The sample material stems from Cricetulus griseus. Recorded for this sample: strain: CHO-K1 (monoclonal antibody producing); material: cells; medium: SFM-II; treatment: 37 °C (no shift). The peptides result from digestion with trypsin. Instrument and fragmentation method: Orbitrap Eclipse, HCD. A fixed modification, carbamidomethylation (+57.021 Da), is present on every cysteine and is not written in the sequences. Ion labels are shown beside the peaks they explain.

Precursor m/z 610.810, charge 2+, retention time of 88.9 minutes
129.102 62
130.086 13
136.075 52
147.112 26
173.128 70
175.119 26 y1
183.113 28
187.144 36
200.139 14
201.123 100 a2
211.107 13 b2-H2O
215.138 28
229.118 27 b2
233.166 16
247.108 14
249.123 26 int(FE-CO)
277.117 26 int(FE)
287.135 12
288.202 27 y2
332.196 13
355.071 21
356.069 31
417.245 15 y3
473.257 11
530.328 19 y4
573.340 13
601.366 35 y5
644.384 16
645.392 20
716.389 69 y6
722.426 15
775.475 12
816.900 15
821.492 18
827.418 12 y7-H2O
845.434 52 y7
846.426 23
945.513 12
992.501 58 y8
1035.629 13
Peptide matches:
  EVFEDALEIR | 0.99
Modifications: none; Calculated monoisotopic mass: 1219.6085 Da; Intensity explained: 45%